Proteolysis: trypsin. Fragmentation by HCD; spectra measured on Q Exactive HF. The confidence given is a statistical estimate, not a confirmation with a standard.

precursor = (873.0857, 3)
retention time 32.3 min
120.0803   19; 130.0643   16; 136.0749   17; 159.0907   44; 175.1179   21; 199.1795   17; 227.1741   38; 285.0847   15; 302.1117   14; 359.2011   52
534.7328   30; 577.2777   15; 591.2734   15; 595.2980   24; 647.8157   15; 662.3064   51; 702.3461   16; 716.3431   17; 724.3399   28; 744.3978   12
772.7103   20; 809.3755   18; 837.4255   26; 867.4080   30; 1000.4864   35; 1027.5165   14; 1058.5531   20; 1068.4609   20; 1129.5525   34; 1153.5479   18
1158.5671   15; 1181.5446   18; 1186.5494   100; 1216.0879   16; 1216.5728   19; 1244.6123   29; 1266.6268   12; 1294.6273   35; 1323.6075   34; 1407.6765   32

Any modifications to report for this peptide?
Yes. To be listed: carbamidomethylation on C19.

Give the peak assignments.
175.1179 [y1], 595.2980 [y4], 724.3399 [y5], 837.4255 [y6], 1000.4864 [y7], 1186.5494 [y9], 1323.6075 [y10], 662.3064 [y10++], 1027.5165 [y16++], 1158.5671 [y18++], 772.7103 [y18+++], 1216.0879 [y19++], 302.1117 [b2], 1068.4609 [b8], 534.7328 [b8++], 1181.5446 [b9], 591.2734 [b9++], 1294.6273 [b10], 647.8157 [b10++], 716.3431 [b11++], 809.3755 [b13++], 1153.5479 [a9], 1266.6268 [a10], 867.4080 [precursor-NH3+++], 199.1795 [int(IL-CO)], 227.1741 [int(IL)], 120.0803 [F immonium], 136.0749 [Y immonium], 159.0907 [W immonium]

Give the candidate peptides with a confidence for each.
WDFDNRPHILHGEYIEFIC[Carbamidomethyl]R - 99%